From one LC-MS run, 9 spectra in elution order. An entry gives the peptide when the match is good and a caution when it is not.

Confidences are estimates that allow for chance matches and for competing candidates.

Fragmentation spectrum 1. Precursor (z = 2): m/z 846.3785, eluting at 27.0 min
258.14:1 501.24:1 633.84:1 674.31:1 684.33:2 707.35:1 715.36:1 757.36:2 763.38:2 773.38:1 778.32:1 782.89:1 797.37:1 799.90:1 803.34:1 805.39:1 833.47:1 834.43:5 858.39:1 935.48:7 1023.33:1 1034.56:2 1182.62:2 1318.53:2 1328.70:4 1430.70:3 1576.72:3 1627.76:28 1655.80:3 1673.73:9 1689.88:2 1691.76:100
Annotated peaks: [(715.36, "y13 2+"), (763.38, "y7"), (834.43, "y8"), (935.48, "y9"), (1034.56, "y10"), (1576.72, "y14"), (1691.76, "prec")]
Top candidate: DM[Oxidation]TM[Oxidation]FVTASKDNTAK (90%)
Elemental formula: C69H114N18O27S2; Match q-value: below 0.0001; Observed mass: 1690.742 Da

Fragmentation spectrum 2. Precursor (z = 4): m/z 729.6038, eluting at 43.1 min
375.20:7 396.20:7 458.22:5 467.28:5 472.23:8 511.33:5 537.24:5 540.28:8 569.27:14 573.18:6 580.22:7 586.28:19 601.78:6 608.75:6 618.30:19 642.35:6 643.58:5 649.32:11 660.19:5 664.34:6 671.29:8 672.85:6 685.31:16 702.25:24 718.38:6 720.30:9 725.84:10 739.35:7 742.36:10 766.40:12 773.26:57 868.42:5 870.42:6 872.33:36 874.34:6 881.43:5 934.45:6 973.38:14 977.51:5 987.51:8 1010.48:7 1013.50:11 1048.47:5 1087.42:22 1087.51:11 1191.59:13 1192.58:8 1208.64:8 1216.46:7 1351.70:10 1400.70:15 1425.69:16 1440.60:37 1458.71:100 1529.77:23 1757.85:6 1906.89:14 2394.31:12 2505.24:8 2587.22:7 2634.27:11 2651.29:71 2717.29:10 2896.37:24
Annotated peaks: [(375.20, "y3"), (580.22, "b5"), (618.30, "b16 3+"), (685.31, "b12-NH3 2+"), (870.42, "y15-H2O 2+"), (934.45, "y8"), (1087.51, "b9"), (1191.59, "y10"), (1529.77, "y13"), (1757.85, "y15"), (2505.24, "y22-NH3"), (2634.27, "y23-NH3"), (2651.29, "y23")]
Top candidate: TYEEGLKHEANNPQLKEGLQNM[Oxidation]EAR (90%)
Elemental formula: C122H195N37O44S; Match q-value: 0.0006; Observed mass: 2914.386 Da

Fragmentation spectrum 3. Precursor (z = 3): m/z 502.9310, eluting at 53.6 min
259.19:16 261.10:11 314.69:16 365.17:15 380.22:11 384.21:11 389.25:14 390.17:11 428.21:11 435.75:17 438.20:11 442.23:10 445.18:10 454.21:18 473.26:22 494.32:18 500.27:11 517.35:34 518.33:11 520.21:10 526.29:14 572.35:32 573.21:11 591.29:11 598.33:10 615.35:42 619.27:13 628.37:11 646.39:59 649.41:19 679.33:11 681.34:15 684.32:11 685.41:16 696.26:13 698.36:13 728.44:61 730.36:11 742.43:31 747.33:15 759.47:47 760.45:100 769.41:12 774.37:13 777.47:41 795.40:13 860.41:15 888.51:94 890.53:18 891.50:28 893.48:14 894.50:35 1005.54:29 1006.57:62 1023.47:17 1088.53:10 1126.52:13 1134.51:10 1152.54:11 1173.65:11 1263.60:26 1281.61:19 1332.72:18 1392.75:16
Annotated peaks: [(314.69, "y5-H2O 2+"), (435.75, "y7-H2O 2+"), (517.35, "y4"), (520.21, "b5"), (619.27, "b6"), (628.37, "y5-H2O"), (646.39, "y5"), (684.32, "b7-CH4SO"), (742.43, "y6-NH3"), (759.47, "y6"), (888.51, "y7"), (1173.65, "y10")]
Top candidate: M[Oxidation]SVDAVEIETLRK (99%)
Elemental formula: C63H111N17O23S; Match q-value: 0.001; Observed mass: 1505.771 Da

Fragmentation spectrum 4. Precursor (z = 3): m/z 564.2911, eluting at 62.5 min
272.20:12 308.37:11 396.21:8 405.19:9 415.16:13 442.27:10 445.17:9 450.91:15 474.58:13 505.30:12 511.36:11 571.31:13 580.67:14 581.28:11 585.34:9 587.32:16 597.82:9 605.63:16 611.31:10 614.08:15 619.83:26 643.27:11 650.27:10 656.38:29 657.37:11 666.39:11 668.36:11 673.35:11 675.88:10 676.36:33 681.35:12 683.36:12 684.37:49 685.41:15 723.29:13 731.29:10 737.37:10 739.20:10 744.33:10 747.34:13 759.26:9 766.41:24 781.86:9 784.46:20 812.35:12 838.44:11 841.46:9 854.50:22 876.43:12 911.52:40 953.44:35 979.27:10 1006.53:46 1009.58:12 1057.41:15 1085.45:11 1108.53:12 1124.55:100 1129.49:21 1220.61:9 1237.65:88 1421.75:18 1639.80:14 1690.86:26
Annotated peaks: [(675.88, "y11 2+"), (838.44, "b8"), (1006.53, "b10"), (1124.55, "y9"), (1220.61, "y10-NH3"), (1237.65, "y10"), (1421.75, "y12"), (1690.86, "prec")]
Top candidate: [Gln->pyro-Glu]-QASALIDRPAPHFER (90%)
Elemental formula: C75H115N23O22; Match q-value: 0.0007; Observed mass: 1689.851 Da

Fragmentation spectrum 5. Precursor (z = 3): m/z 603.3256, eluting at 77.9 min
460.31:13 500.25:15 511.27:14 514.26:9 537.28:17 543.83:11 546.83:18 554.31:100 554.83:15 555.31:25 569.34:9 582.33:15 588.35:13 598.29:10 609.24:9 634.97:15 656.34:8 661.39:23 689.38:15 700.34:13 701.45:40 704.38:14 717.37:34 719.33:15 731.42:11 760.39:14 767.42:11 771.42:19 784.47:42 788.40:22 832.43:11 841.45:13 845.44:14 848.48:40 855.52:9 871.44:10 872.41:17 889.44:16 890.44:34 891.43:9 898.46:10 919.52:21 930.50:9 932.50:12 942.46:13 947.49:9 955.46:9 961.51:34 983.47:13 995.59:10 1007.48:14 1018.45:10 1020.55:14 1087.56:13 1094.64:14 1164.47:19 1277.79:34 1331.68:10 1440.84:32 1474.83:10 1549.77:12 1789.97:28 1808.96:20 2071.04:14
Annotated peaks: [(460.31, "y4"), (537.28, "b5-NH3"), (554.31, "b5"), (700.34, "b6-NH3"), (701.45, "y6"), (717.37, "b6"), (788.40, "b7"), (848.48, "y7"), (855.52, "y8-CH4SO"), (871.44, "b8-H2O"), (872.41, "b8-NH3"), (889.44, "b8"), (919.52, "y8"), (942.46, "b9-H2O"), (1020.55, "y9")]
Top candidate: QARPTYATAM[Oxidation]LQSLLK (90%)
Elemental formula: C79H134N22O24S; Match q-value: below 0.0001; Observed mass: 1806.955 Da

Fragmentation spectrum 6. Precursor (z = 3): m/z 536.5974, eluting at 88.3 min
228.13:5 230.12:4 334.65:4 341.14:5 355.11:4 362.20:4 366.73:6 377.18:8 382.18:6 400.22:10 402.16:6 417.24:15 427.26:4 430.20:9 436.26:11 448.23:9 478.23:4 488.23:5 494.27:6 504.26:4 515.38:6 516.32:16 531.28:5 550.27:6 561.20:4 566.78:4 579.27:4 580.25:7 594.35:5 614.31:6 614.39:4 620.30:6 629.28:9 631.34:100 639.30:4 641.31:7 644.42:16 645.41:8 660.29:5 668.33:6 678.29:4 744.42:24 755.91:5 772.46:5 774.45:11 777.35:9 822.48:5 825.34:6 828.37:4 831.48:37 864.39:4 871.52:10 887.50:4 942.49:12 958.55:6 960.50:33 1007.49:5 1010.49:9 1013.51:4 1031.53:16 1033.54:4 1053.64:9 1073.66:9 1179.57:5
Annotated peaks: [(341.14, "b4-H2O"), (400.22, "y3-NH3"), (417.24, "y3"), (430.20, "b5"), (516.32, "y4"), (614.31, "y5-NH3"), (631.34, "y5"), (744.42, "y6"), (777.35, "b8"), (864.39, "b9"), (942.49, "y8-H2O"), (960.50, "y8"), (1013.51, "y9-H2O"), (1031.53, "y9")]
Top candidate: AEASAFAESIDVELR (99%)
Elemental formula: C69H110N18O26; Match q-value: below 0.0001; Observed mass: 1606.770 Da

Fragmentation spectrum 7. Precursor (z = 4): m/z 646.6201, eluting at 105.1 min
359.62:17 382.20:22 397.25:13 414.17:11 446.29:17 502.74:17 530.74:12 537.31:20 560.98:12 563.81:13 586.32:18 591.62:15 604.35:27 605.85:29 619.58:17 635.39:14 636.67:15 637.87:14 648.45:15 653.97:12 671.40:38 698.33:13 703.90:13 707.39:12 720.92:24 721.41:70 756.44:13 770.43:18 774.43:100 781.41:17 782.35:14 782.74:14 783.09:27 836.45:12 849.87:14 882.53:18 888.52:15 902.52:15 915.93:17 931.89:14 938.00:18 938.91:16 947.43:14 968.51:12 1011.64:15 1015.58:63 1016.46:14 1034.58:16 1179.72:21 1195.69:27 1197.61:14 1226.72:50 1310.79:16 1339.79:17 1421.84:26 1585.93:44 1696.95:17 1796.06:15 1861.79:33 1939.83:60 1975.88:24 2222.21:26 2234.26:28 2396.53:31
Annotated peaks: [(446.29, "y4"), (563.81, "y10-NH3 2+"), (586.32, "b5"), (720.92, "b13 2+"), (770.43, "b7"), (774.43, "y7"), (1015.58, "y9"), (1226.72, "b11"), (1339.79, "b12"), (1696.95, "b15")]
Top candidate: SLKEQAIKITNLTQQLEQASIVK (90%)
Elemental formula: C113H199N31O37; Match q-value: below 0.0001; Observed mass: 2582.451 Da

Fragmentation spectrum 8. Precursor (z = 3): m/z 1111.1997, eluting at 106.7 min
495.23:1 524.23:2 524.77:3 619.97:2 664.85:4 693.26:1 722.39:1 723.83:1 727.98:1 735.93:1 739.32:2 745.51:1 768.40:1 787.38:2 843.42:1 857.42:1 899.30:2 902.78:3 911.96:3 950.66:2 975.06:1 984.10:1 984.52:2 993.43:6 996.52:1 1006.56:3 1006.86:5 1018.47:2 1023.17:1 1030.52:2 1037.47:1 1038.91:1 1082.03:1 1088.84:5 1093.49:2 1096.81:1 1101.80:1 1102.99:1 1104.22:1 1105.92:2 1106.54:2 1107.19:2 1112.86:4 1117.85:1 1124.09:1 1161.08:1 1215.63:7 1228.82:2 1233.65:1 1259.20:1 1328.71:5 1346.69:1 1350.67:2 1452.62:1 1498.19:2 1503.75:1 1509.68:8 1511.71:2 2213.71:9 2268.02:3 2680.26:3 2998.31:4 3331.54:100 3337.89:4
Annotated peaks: [(524.23, "y4"), (664.85, "b12-H2O 2+"), (722.39, "b13 2+"), (739.32, "y6"), (787.38, "b7"), (911.96, "b16 2+"), (993.43, "y17 2+"), (1030.52, "b9-NH3"), (1037.47, "y9-NH3"), (1093.49, "y19 2+"), (1215.63, "b11-H2O"), (1233.65, "b11"), (1328.71, "b12-H2O"), (1509.68, "y13"), (2268.02, "y20-NH3"), (2680.26, "b24")]
Top candidate: GHDHVLQFLVSIPSYEPQETDSLSQM[Oxidation]ETK (90%)
Elemental formula: C145H223N37O51S; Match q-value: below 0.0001; Observed mass: 3330.577 Da

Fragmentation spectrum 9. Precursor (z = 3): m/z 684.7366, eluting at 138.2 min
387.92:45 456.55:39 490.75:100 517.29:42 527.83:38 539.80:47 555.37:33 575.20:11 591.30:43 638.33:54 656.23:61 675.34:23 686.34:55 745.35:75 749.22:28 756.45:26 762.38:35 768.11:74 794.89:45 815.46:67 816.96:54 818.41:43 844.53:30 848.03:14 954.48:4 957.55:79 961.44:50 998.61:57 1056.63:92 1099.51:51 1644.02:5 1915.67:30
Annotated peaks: [(815.46, "y15 2+"), (844.53, "b8"), (957.55, "y8"), (998.61, "b10")]
Top candidate: LPLVPIPNPGPPTSLVVWR (60%)
Observed mass: 2051.188 Da

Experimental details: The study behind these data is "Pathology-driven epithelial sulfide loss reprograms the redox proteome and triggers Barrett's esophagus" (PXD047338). Organism of origin: Homo sapiens. Conditions of this sample: material: esophageal biopsy. Digest: trypsin. Measurements were performed with timsTOF Pro 2 as the instrument.